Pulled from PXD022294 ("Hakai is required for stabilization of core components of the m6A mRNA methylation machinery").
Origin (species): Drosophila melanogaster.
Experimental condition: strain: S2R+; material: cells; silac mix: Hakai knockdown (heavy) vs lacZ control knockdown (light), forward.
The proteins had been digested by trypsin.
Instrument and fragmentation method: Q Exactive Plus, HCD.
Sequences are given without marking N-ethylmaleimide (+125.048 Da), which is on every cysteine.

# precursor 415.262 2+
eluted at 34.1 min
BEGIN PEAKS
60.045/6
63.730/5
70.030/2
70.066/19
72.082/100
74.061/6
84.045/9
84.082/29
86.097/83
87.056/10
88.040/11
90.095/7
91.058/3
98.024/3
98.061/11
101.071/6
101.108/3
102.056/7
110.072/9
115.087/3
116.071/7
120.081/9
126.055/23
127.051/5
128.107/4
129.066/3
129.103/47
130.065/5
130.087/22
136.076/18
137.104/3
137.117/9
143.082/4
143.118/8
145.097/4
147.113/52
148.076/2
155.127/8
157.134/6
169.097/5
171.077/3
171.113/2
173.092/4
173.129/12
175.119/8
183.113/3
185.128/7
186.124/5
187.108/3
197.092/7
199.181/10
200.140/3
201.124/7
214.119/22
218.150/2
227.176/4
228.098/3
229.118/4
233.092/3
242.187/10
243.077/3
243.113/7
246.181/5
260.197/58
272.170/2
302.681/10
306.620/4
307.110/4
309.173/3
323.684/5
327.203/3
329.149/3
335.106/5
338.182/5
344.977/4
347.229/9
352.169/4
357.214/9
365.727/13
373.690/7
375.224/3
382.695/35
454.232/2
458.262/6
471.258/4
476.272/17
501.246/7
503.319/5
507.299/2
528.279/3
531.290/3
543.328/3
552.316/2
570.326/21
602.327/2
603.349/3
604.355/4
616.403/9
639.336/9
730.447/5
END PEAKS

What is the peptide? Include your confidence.
1. VNLKDLK (confidence 99%)

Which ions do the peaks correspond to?
V immonium 72.08; K-NH3 immonium 84.08; L/I immonium 86.10; N immonium 87.06; D immonium 88.04; K immonium 101.11; y1-H2O+ 129.10; y1-NH3+ 130.09; y1+ 147.11; a2+ 186.12; b2-NH3+ 197.09; int DL-CO 201.12; b2+ 214.12; int DL 229.12; y2-H2O+ 242.19; y2+ 260.20; b3+ 327.20; y3-H2O+ 357.21; y6++ 365.73; y3+ 375.22; int NLKD 471.26; y4+ 503.32; b5-H2O+ 552.32; b5+ 570.33; y5+ 616.40; y6+ 730.45

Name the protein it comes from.
alpha-glucosidase (CD98hc, A0A0B4KGE4), residues 606 to 612.

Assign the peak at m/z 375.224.
At m/z 375.224 the ion is y3+, which denotes the last 3 residues (DLK), charge 1+.